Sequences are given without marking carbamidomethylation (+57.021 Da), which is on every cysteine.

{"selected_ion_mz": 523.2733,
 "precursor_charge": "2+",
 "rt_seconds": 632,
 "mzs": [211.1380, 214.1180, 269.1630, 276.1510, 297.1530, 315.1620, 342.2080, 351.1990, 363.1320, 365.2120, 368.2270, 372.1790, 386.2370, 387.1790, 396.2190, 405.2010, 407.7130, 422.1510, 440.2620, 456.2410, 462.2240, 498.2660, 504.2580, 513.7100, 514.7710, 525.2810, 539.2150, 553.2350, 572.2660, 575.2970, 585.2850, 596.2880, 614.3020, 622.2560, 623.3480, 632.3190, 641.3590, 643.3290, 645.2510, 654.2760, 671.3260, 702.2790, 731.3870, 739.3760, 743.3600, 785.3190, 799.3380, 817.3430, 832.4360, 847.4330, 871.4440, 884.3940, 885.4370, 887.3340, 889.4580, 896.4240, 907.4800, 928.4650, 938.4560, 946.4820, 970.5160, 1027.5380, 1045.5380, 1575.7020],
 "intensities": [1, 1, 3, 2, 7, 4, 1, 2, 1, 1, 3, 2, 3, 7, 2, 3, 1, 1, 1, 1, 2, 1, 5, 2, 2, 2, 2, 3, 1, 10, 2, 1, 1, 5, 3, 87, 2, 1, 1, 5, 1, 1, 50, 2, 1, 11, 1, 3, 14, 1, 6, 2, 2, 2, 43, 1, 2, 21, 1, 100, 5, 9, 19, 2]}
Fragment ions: {"y2": 276.15, "y3": 405.20, "y4": 504.26, "y5": 575.30, "y6": 632.32, "y7": 731.39, "y8": 832.44, "y9": 889.46, "y10": 946.48, "b3": 214.12, "b4": 315.16, "b8": 641.36, "y3-H2O": 387.18, "y6-H2O": 614.30, "y8-H2O++": 407.71, "y9-H2O": 871.44, "y10-H2O": 928.47, "b4-H2O": 297.15, "b5-H2O": 396.22, "b8-H2O": 623.35, "p-NH3++": 514.77, "p": 1045.54}
Suggested sequence: VGGTVGAVEEK (confidence 99%)
PTMs: none; Molecular formula: C44H76N12O17; Calculated mass: 1044.5451 Da; Share of listed intensity explained: 80%; Bond coverage: 9 of 10; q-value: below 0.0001; Protein's organism: Periconia digitata; Order not fixed by the main ion series: E10-K11

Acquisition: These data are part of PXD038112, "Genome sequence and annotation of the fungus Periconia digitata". The sample derives from Periconia digitata. The peptides result from digestion with trypsin. Instrument | timsTOF Pro.